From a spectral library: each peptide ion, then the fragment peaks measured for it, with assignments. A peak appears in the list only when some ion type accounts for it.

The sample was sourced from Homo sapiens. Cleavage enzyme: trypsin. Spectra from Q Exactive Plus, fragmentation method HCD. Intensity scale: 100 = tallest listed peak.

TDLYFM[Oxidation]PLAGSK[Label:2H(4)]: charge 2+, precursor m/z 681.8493
mz=189.087 | intensity=28.5 | assignment=a2
mz=217.082 | intensity=100.0 | assignment=b2
mz=295.191 | intensity=19.8 | assignment=y3
mz=312.155 | intensity=51.8 | assignment=b3-H2O
mz=330.167 | intensity=56.2 | assignment=b3
mz=366.227 | intensity=28.5 | assignment=y4
mz=576.370 | intensity=76.4 | assignment=y6
mz=723.406 | intensity=20.8 | assignment=y7
mz=806.469 | intensity=41.2 | assignment=y8-CH4SO
mz=870.479 | intensity=41.6 | assignment=y8
mz=969.535 | intensity=32.3 | assignment=y9-CH4SO
mz=1033.530 | intensity=24.5 | assignment=y9
mz=1146.629 | intensity=35.5 | assignment=y10
Assignment confidence: 99%

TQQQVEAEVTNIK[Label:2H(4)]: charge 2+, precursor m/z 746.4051
mz=151.138 | intensity=11.6 | assignment=y1
mz=201.124 | intensity=8.4 | assignment=internal VT
mz=202.119 | intensity=10.1 | assignment=a2
mz=212.103 | intensity=13.7 | assignment=b2-H2O
mz=216.098 | intensity=7.4 | assignment=internal TN
mz=230.114 | intensity=100.0 | assignment=b2
mz=257.125 | intensity=35.1 | assignment=internal QQ
mz=264.223 | intensity=8.9 | assignment=y2
mz=340.162 | intensity=7.0 | assignment=b3-H2O
mz=341.148 | intensity=6.8 | assignment=b3-NH3
mz=358.172 | intensity=26.2 | assignment=b3
mz=378.267 | intensity=15.9 | assignment=y3
mz=429.197 | intensity=7.9 | assignment=internal VEAE
mz=462.287 | intensity=5.8 | assignment=y4-NH3
mz=468.218 | intensity=10.3 | assignment=b4-H2O
mz=469.207 | intensity=12.2 | assignment=b4-NH3
mz=479.314 | intensity=34.1 | assignment=y4
mz=486.232 | intensity=21.6 | assignment=b4
mz=578.381 | intensity=24.9 | assignment=y5
mz=585.298 | intensity=7.6 | assignment=b5
mz=622.843 | intensity=28.0 | assignment=y11-H2O++
mz=686.866 | intensity=6.8 | assignment=y12-H2O++
mz=687.371 | intensity=6.9 | assignment=y12-NH3++
mz=707.427 | intensity=25.0 | assignment=y6
mz=778.459 | intensity=51.6 | assignment=y7
mz=889.498 | intensity=8.3 | assignment=y8-H2O
mz=907.503 | intensity=85.7 | assignment=y8
mz=1006.573 | intensity=66.5 | assignment=y9
mz=1117.609 | intensity=19.9 | assignment=y10-NH3
mz=1134.633 | intensity=32.2 | assignment=y10
mz=1244.678 | intensity=7.3 | assignment=y11-H2O
mz=1245.667 | intensity=27.3 | assignment=y11-NH3
mz=1262.688 | intensity=39.4 | assignment=y11
Assignment confidence: 99%

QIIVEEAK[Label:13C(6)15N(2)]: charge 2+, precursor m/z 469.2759
mz=101.071 | intensity=15.5 | assignment=a1
mz=102.055 | intensity=14.2 | assignment=imm. E
mz=137.116 | intensity=43.6 | assignment=y1-H2O
mz=155.127 | intensity=45.9 | assignment=y1
mz=185.165 | intensity=20.8 | assignment=internal IV-CO
mz=201.123 | intensity=18.6 | assignment=internal VE-CO
mz=208.154 | intensity=8.5 | assignment=y2-H2O
mz=213.160 | intensity=18.2 | assignment=internal IV
mz=214.155 | intensity=68.1 | assignment=a2
mz=224.139 | intensity=40.6 | assignment=b2-H2O
mz=225.124 | intensity=8.3 | assignment=b2-NH3
mz=226.164 | intensity=72.0 | assignment=y2
mz=229.119 | intensity=13.8 | assignment=internal VE
mz=242.151 | intensity=13.1 | assignment=b2
mz=259.094 | intensity=9.1 | assignment=internal EE
mz=330.131 | intensity=8.0 | assignment=internal EEA
mz=337.195 | intensity=16.2 | assignment=y3-H2O
mz=338.207 | intensity=14.8 | assignment=b3-NH3
mz=342.203 | intensity=9.4 | assignment=internal IVE
mz=355.206 | intensity=21.5 | assignment=y3
mz=358.163 | intensity=10.2 | assignment=internal VEE
mz=429.199 | intensity=9.6 | assignment=internal VEEA
mz=436.293 | intensity=11.5 | assignment=b4-H2O
mz=460.271 | intensity=58.1 | assignment=precursor-H2O++
mz=466.239 | intensity=21.6 | assignment=y4-H2O
mz=484.249 | intensity=63.5 | assignment=y4
mz=565.331 | intensity=16.0 | assignment=b5-H2O
mz=583.318 | intensity=100.0 | assignment=y5
mz=694.377 | intensity=27.6 | assignment=b6-H2O
mz=696.402 | intensity=92.5 | assignment=y6
mz=809.484 | intensity=7.0 | assignment=y7
Assignment confidence: 99%